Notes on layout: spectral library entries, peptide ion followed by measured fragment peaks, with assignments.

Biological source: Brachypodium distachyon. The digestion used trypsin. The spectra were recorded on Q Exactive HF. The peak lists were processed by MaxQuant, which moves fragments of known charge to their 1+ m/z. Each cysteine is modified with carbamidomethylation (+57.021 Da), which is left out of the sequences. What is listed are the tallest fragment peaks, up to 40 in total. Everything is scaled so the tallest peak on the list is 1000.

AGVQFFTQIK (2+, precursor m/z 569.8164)
{118.069, 136}
{120.081, 838} "imm. F"
{129.066, 208} "b2"
{129.102, 837} "y1-H2O"
{130.086, 372} "y1-NH3"
{136.076, 550}
{147.113, 487} "y1"
{157.097, 170} "int(GV)"
{157.133, 223}
{175.072, 139}
{175.119, 289}
{183.112, 221}
{185.129, 335}
{185.165, 703}
{200.139, 198} "a3"
{211.144, 143}
{213.160, 239}
{219.149, 140}
{228.134, 656} "b3"
{230.113, 155} "int(TQ)"
{231.115, 192}
{245.161, 142}
{256.129, 335}
{260.197, 226} "y2"
{276.134, 137} "int(QF)"
{377.184, 175} "int(FTQ)"
{489.303, 389} "y4"
{524.250, 157} "int(QFFT)"
{636.371, 616} "y5"
{685.365, 195}
{750.444, 334}
{756.410, 197}
{762.424, 192}
{783.440, 1000} "y6"
{885.443, 141}
{893.487, 341} "y7-H2O"
{894.471, 556} "y7-NH3"
{911.500, 427} "y7"
{925.490, 651}
{956.482, 271}
Estimated probability: 0.99

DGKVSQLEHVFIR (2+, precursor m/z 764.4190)
{110.072, 53} "imm. H"
{120.081, 49} "imm. F"
{129.102, 796}
{147.113, 29}
{175.119, 190} "y1"
{183.149, 59}
{186.124, 91} "int(GK)"
{190.082, 22}
{283.140, 249} "b3-H2O"
{288.203, 50} "y2"
{301.151, 274} "b3"
{302.683, 27}
{372.223, 57} "a4"
{382.210, 138} "b4-H2O"
{400.219, 475} "b4"
{431.234, 24}
{435.273, 163} "y3"
{487.252, 78} "b5"
{534.342, 51} "y4"
{564.812, 48} "y9²⁺"
{671.400, 220} "y5"
{706.901, 80} "y12²⁺"
{723.398, 51}
{723.528, 21}
{755.411, 47} "p-H2O²⁺"
{800.440, 207} "y6"
{863.165, 22}
{913.518, 238} "y7"
{1024.574, 36}
{1041.578, 165} "y8"
{1070.553, 56}
{1094.572, 21}
{1111.594, 20} "y9-NH3"
{1128.616, 869} "y9"
{1227.673, 199}
{1227.688, 53} "y10"
{1228.706, 133}
{1240.632, 30} "b11"
{1510.800, 86}
{1527.829, 1000} "p"
Estimated probability: 0.99

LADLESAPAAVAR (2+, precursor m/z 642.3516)
{110.072, 78}
{120.081, 70}
{129.102, 195}
{130.086, 44}
{131.118, 54}
{136.076, 172}
{147.113, 73}
{157.134, 239} "a2"
{175.119, 236} "y1"
{185.129, 236} "b2"
{201.124, 224} "int(DL-CO)"
{215.052, 146}
{215.139, 53} "int(LE-CO)"
{219.149, 47}
{229.118, 136} "int(DL)"
{240.134, 50} "int(APA)"
{242.150, 121} "int(AAV)"
{243.133, 110} "int(LE)"
{246.156, 66} "y2"
{249.159, 47}
{251.102, 93}
{265.118, 45}
{279.096, 99}
{300.155, 941} "b3"
{358.161, 103} "int(DLE)"
{385.246, 122}
{429.198, 79} "int(ADLE)"
{440.214, 63}
{486.292, 107}
{584.351, 936} "y6"
{618.354, 49}
{655.390, 308} "y7"
{742.420, 1000} "y8"
{853.455, 75} "y9-H2O"
{871.463, 742} "y9"
{880.455, 80}
{984.548, 165} "y10"
{1043.513, 160}
{1099.575, 241} "y11"
{1170.598, 51}
Estimated probability: 0.99